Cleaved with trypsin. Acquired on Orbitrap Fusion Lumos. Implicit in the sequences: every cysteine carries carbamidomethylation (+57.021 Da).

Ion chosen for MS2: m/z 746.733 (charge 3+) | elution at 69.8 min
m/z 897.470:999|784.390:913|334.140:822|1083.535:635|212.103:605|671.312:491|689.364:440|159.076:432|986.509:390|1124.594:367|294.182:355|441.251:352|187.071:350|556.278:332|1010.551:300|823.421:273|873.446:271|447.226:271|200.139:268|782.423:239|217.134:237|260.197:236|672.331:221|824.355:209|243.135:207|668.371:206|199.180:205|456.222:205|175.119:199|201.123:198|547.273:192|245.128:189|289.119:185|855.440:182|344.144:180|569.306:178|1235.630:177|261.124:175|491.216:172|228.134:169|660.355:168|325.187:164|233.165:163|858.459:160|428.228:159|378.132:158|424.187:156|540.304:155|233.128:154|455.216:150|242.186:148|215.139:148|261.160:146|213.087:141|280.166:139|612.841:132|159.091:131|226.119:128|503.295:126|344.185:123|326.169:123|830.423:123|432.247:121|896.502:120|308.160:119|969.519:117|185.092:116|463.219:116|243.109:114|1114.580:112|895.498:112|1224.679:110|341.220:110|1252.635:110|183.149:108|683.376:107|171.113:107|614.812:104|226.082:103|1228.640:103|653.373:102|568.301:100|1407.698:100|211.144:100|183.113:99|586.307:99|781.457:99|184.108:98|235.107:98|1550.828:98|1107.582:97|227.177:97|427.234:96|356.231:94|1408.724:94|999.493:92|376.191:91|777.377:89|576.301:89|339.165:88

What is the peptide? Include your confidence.
DAFIKNPSLQNLLLDDFFK, almost certain, 99%

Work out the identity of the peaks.
294.182 (y2) | 441.251 (y3) | 556.278 (y4) | 671.312 (y5) | 784.390 (y6) | 897.470 (y7) | 1010.551 (y8) | 1124.594 (y9) | 1252.635 (y10) | 683.376 (y11^2) | 896.502 (y15^2) | 187.071 (b2) | 334.140 (b3) | 447.226 (b4) | 689.364 (b6) | 873.446 (b8) | 1114.580 (b10) | 1228.640 (b11) | 614.812 (b11^2) | 1107.582 (y9-17) | 1235.630 (y10-17) | 823.421 (y14-18^2) | 672.331 (b6-17) | 855.440 (b8-18) | 428.228 (b8-18^2) | 969.519 (b9-17) | 159.076 (a2) | 183.113 (int SL-18) | 184.108 (int NP-28) | 185.092 (int PS) | 199.180 (int LL-28) | 200.139 (int NL-28) | 201.123 (int SL) | 212.103 (int NP) | 227.177 (int LL) | 228.134 (int NL) | 233.165 (int FI-28) | 242.186 (int IK) | 243.109 (int QN) | 261.160 (int FI) | 341.220 (int NLL) | 344.144 (int LDD) | 356.231 (int IKN) | 378.132 (int DDF) | 427.234 (int KNPS) | 491.216 (int LDDF) | 503.295 (int FIKN)

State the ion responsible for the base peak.
The ion at m/z 897.470 is y7, corresponding to the last 7 residues (LLDDFFK), charge 1+.

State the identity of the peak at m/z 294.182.
Assignment for m/z 294.182: y2, i.e. the last 2 residues (FK), charge 1+.

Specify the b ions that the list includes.
b2, b3, b4, b6, b8, b10 and b11.